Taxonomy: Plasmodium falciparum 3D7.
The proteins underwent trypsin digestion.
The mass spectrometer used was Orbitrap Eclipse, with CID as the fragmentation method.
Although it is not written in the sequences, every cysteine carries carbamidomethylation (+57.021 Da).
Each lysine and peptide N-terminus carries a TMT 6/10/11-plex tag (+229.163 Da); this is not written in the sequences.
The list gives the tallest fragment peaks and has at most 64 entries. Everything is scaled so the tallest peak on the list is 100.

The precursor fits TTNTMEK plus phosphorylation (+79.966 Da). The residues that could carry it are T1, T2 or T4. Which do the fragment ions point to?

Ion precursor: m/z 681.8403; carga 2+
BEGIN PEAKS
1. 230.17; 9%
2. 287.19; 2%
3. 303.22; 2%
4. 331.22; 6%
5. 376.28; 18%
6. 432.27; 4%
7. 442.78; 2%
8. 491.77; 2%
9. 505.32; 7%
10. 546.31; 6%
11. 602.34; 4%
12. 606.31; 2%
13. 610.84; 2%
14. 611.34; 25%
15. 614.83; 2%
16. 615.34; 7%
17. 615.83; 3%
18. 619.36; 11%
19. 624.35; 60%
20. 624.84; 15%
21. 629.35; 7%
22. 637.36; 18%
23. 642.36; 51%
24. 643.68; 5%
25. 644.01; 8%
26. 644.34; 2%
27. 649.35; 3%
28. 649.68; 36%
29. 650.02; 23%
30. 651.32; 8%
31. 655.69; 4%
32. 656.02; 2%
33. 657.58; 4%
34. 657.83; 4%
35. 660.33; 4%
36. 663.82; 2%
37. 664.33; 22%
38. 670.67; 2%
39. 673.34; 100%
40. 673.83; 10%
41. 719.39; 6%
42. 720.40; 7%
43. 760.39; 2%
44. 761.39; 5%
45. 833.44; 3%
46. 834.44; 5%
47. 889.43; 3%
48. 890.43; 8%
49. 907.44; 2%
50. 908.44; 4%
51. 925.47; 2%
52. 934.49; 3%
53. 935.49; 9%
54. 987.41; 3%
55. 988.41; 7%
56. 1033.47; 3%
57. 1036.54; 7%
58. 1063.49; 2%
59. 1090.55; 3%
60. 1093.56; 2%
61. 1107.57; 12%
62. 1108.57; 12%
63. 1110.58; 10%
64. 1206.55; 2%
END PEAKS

b2 at 432.27 and b3 at 546.31 will fit T4 but will not fit T2. Putting the modification on T4 matches b1 at 331.22, b2 at 432.27 and b3 at 546.31; putting it on T1 does not. Assigned site T4: TTNT(+79.97)MEK.

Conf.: 99%
Annotated peaks: 230.17 = intact tag, 303.22 = a1, 331.22 = b1, 376.28 = y1, 432.27 = b2, 505.32 = y2, 546.31 = b3, 629.35 = b4-H3PO4, 719.39 = y4-H3PO4, 760.39 = b5-H3PO4, 833.44 = y5-H3PO4, 889.43 = b6-H3PO4, 934.49 = y6-H3PO4, 987.41 = b6